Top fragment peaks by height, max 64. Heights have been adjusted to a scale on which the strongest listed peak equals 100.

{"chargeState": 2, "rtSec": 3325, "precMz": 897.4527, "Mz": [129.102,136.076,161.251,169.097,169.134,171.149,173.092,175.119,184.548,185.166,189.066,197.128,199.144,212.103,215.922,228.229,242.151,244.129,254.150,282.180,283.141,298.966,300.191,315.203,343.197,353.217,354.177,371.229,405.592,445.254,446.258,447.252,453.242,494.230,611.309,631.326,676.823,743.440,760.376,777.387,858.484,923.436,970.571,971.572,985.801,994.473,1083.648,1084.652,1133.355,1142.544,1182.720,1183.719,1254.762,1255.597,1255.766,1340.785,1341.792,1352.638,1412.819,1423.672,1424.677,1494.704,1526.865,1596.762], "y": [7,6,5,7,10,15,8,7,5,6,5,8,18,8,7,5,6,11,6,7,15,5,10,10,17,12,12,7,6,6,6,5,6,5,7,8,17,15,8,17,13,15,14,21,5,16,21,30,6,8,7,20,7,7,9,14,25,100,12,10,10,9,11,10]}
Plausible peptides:
1) VVTAAPNFAYEWAAQR, probability 0.99
Molecular formula: C83H120N22O23
Calculated monoisotopic mass: 1792.8897 Da
Precursor mass error: +0.7 ppm
Cleavages seen: 10 of 15
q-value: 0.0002
Order not shown by the fragments: P6-F8, A13-Q15
Marked peaks: 136.076 is imm Y | 171.149 is a2 | 175.119 is y1 | 199.144 is b2 | 244.129 is internal TAA | 282.180 is b3-H2O | 283.141 is internal APN | 300.191 is b3 | 343.197 is internal VTAA | 353.217 is b4-H2O | 354.177 is internal AAPN | 371.229 is b4 | 445.254 is y4 | 631.326 is y5 | 676.823 is y11++ | 760.376 is y6 | 923.436 is y7 | 994.473 is y8 | 1352.638 is y11 | 1423.672 is y12 | 1424.677 is y12 isotope | 1494.704 is y13
Apparently also in the isolation window: VPANASAVILNPTLVASR (2+), giving 197.128 is b2 | 453.242 is b5 | 743.440 is y7 | 970.571 is y9 | 1083.648 is y10 | 1182.720 is y11 | 1340.785 is y13

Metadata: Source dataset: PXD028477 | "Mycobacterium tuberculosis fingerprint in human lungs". The study covers Homo sapiens and Mycobacterium tuberculosis H37Rv. Proteins were cut into peptides with trypsin. Data were collected on Q Exactive HF-X.